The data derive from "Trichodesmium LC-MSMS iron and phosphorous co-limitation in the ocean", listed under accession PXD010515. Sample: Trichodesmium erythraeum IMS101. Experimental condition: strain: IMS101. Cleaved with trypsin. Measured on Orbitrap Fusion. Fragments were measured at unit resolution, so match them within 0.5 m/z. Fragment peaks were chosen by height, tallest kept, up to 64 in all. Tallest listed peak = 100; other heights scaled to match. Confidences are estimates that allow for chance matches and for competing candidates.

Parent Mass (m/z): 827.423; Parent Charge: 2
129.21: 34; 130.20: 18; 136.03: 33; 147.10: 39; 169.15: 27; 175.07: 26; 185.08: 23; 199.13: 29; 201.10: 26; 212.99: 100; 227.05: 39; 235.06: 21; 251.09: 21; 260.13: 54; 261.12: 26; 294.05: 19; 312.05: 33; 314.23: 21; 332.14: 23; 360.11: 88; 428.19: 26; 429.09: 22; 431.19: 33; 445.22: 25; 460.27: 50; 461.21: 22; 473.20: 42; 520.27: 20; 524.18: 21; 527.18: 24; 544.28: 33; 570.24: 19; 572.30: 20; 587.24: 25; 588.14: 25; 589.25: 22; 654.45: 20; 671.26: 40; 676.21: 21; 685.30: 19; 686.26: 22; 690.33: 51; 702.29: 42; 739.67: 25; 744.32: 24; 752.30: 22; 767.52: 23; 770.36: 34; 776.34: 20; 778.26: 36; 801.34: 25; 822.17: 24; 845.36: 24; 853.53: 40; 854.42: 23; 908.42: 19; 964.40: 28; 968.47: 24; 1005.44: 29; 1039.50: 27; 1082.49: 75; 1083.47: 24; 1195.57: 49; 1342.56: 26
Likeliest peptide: VPDFLNDYTESLIK
Certainty: firm
Modified residues: none | Elemental formula: C76H116N16O25 | Matched intensity: 39% | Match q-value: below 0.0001 | Taxon: Trichodesmium erythraeum
Matched peaks: Y immonium at 136.03 | y1 at 147.10 | a2 at 169.15 | y2 at 260.13 | b3-H2O at 294.05 | b3 at 312.05 | a4 at 431.19 | y4 at 460.27 | a5 at 544.28 | b5 at 572.30 | b6 at 686.26 | y6 at 690.33 | y13++ at 778.26 | b7 at 801.34 | y7 at 853.53 | y7 iso1 at 854.42 | b8 at 964.40 | y8 at 968.47 | y9 at 1082.49 | y9 iso1 at 1083.47 | y10 at 1195.57 | y11 at 1342.56